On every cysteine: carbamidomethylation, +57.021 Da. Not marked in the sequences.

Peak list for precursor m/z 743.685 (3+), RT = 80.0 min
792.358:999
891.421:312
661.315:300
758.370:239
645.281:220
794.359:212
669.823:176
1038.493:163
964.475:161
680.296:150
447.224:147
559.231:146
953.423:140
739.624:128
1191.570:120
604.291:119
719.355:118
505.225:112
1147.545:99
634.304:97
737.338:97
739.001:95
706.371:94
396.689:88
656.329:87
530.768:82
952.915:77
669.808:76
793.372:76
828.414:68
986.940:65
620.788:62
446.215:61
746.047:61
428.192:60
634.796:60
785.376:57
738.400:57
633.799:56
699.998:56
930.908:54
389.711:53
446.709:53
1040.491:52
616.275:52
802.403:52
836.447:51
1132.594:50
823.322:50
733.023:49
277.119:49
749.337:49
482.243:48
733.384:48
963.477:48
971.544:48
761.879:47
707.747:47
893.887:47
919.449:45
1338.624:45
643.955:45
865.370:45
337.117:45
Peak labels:
y7++	396.69
y8++	446.22
y4	505.23
y5	604.29
y11++	633.80
y6	661.32
y7	792.36
y8	891.42
y9	1038.49
b12	1191.57
b13	1338.62
First choice: VVITAPSADAPMFVMGVNEDK and a potassium ion in place of a proton (+37.956 Da), position not fixed by the fragments
Estimated confidence: 0.40
Not ruled out: something else [0.60]
Precursor neutral mass: 2228.033 Da

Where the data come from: Species of origin: Adineta vaga. Sample conditions: material: whole animal soluble protein extract. Proteolysis was carried out with trypsin. Which instrument? timsTOF Pro.